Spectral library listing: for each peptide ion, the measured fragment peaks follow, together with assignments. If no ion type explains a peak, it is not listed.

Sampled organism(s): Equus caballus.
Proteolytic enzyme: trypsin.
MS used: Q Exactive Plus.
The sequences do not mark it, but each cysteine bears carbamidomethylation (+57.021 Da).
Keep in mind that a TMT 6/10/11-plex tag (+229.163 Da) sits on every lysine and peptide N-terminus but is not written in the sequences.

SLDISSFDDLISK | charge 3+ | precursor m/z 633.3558
(120.081 27) <imm(F)>
(173.128 60) <internal IS-CO>
(201.123 25) <internal IS>
(207.112 5) <internal SF-CO>
(229.117 4) <internal LD>
(230.170 30) <whole tag>
(231.060 2) <internal DD>
(235.108 2) <internal SF>
(316.150 14) <internal DIS>
(317.198 2) <b1>
(376.275 23) <y1>
(463.307 100) <y2>
(465.159 2) <internal SFDD>
(545.317 16) <b3>
(576.391 40) <y3>
(658.393 5) <b4>
(689.479 6) <y4>
(727.413 3) <b5-H2O>
(745.422 5) <b5>
(814.441 4) <b6-H2O>
(832.457 5) <b6>
(919.528 2) <y6>
(1094.549 3) <b8>
(1209.585 22) <b9>
(1322.664 6) <b10>
Est. probability: 99%

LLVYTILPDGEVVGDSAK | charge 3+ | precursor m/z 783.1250
(102.055 8) <imm(E)>
(136.075 44) <imm(Y)>
(230.170 100) <whole tag>
(270.108 11) <internal PDG>
(315.258 9) <a1>
(343.252 30) <b1>
(376.275 61) <y1>
(399.151 14) <internal PDGE>
(447.313 8) <y2>
(456.337 25) <b2>
(534.341 9) <y3>
(555.405 14) <b3>
(706.398 27) <y5>
(801.498 11) <b5-H2O>
(805.459 12) <y6>
(819.516 16) <b5>
(1045.682 13) <b7>
Est. probability: 99%

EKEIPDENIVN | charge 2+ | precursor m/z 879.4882
(133.061 12) <y1>
(200.139 3) <internal NI-CO>
(213.087 4) <internal PD>
(215.102 3) <y2-NH3>
(228.134 2) <internal NI>
(230.170 16) <whole tag>
(232.129 7) <y2>
(244.093 2) <internal EN>
(342.128 3) <internal PDE>
(359.210 3) <b1>
(456.172 7) <internal PDEN>
(528.327 3) <b5(2+)>
(569.255 3) <internal PDENI>
(585.841 45) <b6(2+)>
(650.363 26) <b7(2+)>
(698.381 3) <b8-H2O(2+)>
(698.877 4) <b8-NH3(2+)>
(707.384 100) <b8(2+)>
(716.470 3) <b2>
(755.414 2) <b9-NH3(2+)>
(763.926 34) <b9(2+)>
(813.460 10) <b10(2+)>
(817.517 3) <a3>
(845.512 17) <b3>
(870.974 9) <p-NH3(2+)>
(930.602 5) <a4>
(958.597 17) <b4>
(1170.680 5) <b6>
(1299.728 2) <b7>
(1413.763 9) <b8>
(1526.856 2) <b9>
Est. probability: 99%